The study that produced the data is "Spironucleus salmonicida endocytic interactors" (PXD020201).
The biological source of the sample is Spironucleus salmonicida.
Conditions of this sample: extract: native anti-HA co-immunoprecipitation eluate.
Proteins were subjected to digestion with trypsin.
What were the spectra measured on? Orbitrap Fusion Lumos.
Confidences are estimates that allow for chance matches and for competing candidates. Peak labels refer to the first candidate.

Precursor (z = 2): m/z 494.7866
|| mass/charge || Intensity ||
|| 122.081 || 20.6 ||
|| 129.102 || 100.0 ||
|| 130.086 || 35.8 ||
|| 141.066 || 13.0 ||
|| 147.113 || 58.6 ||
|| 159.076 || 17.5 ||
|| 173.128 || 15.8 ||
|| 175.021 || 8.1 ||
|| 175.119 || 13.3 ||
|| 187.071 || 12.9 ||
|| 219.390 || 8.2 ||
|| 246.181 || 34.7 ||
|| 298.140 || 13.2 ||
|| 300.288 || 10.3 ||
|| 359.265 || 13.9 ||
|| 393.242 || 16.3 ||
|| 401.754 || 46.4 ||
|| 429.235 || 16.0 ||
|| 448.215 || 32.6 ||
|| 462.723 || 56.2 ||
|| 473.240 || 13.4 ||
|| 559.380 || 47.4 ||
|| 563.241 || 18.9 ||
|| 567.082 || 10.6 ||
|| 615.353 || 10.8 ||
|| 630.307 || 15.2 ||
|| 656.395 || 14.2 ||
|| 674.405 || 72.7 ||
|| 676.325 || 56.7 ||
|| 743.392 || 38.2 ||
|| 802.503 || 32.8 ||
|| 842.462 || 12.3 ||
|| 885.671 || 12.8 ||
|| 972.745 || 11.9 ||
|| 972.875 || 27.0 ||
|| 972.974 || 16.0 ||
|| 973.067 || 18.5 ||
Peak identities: 129.102: y1-H2O+ | 674.405: y6+ | 147.113: y1+ | 559.380: y5+ | 401.754: y7++ | 743.392: b7+ | 130.086: y1-NH3+ | 246.181: y2+ | 802.503: y7+ | 159.076: a2+ | 393.242: y7-NH3++ | 429.235: int. DSLL | 630.307: b6+ | 656.395: y6-H2O+ | 359.265: y3+ | 298.140: b3-NH3+ | 187.071: b2+ | 842.462: b8+
Potential peptides:
- GEKDSLLVK (very strong)
Modified residues: none | Formula: C43H77N11O15 | Calculated monoisotopic mass: 987.5601 Da | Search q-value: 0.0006 | Measured neutral mass: 987.559 Da | Order taken from the database: G1-E2, S5-L6